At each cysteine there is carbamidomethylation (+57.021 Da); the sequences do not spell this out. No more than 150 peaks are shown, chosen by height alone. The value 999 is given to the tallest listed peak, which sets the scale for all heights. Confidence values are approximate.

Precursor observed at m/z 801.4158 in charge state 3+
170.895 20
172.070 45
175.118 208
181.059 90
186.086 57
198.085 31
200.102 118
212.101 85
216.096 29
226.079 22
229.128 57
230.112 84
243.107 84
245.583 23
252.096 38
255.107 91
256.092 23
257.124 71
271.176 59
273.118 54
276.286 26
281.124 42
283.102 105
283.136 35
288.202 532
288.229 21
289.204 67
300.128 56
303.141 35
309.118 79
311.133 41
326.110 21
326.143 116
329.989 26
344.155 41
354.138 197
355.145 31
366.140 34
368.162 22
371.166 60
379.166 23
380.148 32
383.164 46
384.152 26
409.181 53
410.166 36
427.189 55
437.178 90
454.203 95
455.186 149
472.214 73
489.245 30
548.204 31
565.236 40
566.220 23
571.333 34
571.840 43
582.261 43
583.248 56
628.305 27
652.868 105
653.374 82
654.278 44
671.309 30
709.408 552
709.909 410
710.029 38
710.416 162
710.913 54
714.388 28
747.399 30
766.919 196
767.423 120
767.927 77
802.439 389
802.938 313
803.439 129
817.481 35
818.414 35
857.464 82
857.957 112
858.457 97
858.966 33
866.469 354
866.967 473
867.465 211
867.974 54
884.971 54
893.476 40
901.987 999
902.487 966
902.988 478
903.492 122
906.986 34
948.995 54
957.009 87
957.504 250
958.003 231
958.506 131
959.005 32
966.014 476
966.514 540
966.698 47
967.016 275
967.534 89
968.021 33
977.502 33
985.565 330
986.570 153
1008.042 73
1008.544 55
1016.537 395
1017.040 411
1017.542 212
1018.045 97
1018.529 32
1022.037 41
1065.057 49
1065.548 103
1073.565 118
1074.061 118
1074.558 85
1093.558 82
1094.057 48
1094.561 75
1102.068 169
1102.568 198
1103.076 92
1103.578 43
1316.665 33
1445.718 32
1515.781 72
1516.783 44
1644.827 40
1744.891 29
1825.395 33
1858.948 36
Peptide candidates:
- AGAGNTQAQADLYRPASSILELR (0.99)
Molecular formula: C102H168N32O35
Error: -3.9 ppm
Intensity explained: 82%
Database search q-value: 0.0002
Protein's organism: Nitrospira moscoviensis
Order not fixed by the main ion series: A1-A3, Q9-A10, P15-A16, S17-E21
Matched peaks: 172.070 -> GN internal, 175.118 -> y1, 186.086 -> GAG internal, 198.085 -> NT-H2O internal, 200.102 -> b3, 212.101 -> TQ-H2O internal, 216.096 -> NT internal, 229.128 -> a4, 230.112 -> TQ internal, 243.107 -> AGN internal, 255.107 -> GNT-H2O internal, 257.124 -> b4, 271.176 -> y2-NH3, 273.118 -> GNT internal, 288.202 -> y2, 289.204 -> y2 13C, 300.128 -> GAGN internal, 326.143 -> NTQ-H2O internal, 344.155 -> NTQ internal, 354.138 -> b5-NH3, 355.145 -> b5-NH3 13C, 371.166 -> b5, 454.203 -> b6-H2O, 455.186 -> b6-NH3, 472.214 -> b6, 571.333 -> y10^2+, 571.840 -> y10^2+ 13C, 582.261 -> b7-H2O, 583.248 -> b7-NH3, 652.868 -> y11^2+, 653.374 -> y11^2+ 13C, 654.278 -> b8-NH3, 671.309 -> b8, 709.408 -> y12^2+, 709.909 -> y12^2+ 13C, 710.416 -> y12^2+ 13C2, 710.913 -> y12^2+ 13C3, 766.919 -> y13^2+, 767.423 -> y13^2+ 13C, 767.927 -> y13^2+ 13C2, 817.481 -> y7, 857.464 -> y15-H2O^2+, 857.957 -> y15-NH3^2+, 858.457 -> y15-NH3^2+ 13C, 858.966 -> y15-NH3^2+ 13C2, 866.469 -> y15^2+, 866.967 -> y15^2+ 13C, 867.465 -> y15^2+ 13C2, 867.974 -> y15^2+ 13C3, 893.476 -> y16-NH3^2+, 901.987 -> y16^2+, 902.487 -> y16^2+ 13C, 902.988 -> y16^2+ 13C2, 903.492 -> y16^2+ 13C3, 957.009 -> y17-H2O^2+, 957.504 -> y17-NH3^2+, 958.003 -> y17-NH3^2+ 13C, 958.506 -> y17-NH3^2+ 13C2, 959.005 -> y17-NH3^2+ 13C3, 966.014 -> y17^2+, 966.514 -> y17^2+ 13C, 967.016 -> y17^2+ 13C2, 985.565 -> y9, 986.570 -> y9 13C, 1008.042 -> y18-NH3^2+, 1008.544 -> y18-NH3^2+ 13C, 1016.537 -> y18^2+, 1017.040 -> y18^2+ 13C, 1017.542 -> y18^2+ 13C2, 1018.045 -> y18^2+ 13C3, 1065.057 -> y19-NH3^2+, 1073.565 -> y19^2+, 1074.061 -> y19^2+ 13C, 1074.558 -> y19^2+ 13C2, 1093.558 -> y20-NH3^2+, 1094.057 -> y20-NH3^2+ 13C, 1094.561 -> y20-NH3^2+ 13C2, 1102.068 -> y20^2+, 1102.568 -> y20^2+ 13C, 1103.076 -> y20^2+ 13C2, 1103.578 -> y20^2+ 13C3

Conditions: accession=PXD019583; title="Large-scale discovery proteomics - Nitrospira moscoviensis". Organism(s): Nitrospira moscoviensis. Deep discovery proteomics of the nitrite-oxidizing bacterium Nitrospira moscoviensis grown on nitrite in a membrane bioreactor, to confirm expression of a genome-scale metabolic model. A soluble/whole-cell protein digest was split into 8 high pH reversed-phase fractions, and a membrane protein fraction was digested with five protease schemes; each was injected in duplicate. Sample details: run type: fraction series; strain: M-1; genome: NZ_CP011801.1; material: cells; medium: NOB mineral salts medium with nitrite; setting: membrane bioreactor, steady state; extract: soluble protein fraction, high pH reversed-phase fractionated; fraction: high pH fraction 5. Enzyme used for proteolysis: trypsin. MS instrument: Q Exactive.